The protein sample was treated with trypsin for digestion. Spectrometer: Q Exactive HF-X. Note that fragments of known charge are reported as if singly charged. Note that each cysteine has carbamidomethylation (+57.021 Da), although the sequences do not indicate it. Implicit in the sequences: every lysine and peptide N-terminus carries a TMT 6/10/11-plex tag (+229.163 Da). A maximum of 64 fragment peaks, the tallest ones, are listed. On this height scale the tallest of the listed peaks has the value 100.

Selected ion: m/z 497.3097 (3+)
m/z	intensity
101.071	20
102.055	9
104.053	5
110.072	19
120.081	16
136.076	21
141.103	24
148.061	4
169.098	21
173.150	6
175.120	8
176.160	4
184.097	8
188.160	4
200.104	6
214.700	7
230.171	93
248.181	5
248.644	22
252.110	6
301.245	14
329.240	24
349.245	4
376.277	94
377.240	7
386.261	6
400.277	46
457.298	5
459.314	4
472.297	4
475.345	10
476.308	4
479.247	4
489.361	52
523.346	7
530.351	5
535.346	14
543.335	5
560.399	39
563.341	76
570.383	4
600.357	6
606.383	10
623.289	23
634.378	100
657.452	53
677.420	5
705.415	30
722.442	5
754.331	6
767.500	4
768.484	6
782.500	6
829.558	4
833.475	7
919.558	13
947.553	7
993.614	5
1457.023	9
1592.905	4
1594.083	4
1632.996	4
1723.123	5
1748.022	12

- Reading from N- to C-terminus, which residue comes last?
  Lysine, written K.

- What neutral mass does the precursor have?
  By the relation M = (m/z − 1.00728) × 3, M is 1488.907 Da.

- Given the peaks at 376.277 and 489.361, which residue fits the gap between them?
  For a gap of 113.084, the match is leucine or isoleucine (L/I), with residue mass 113.084.

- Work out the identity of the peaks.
  - 101.071: Q immonium
- 136.076: Y immonium
- 141.103: int PA-28
- 169.098: int PA
- 200.104: int AQ
- 230.171: intact tag
- 301.245: a_1
- 329.240: b_1
- 376.277: y_1
- 400.277: b_2
- 489.361: y_2
- 535.346: a_3
- 560.399: y_3
- 563.341: b_3
- 606.383: a_4
- 634.378: b_4
- 657.452: y_4
- 677.420: a_5
- 705.415: b_5
- 768.484: y_5-17
- 833.475: b_6

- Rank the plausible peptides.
  VAYAAQPALK
Probability: 0.99
Alternative assignments: none close

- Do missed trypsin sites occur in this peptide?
  No site was missed.

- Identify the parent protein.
  E1A-binding protein p400 (EP400, Q96L91), residues 3009 to 3018.

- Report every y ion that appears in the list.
  y1, y2, y3 and y4.

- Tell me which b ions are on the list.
  b1, b2, b3, b4, b5 and b6.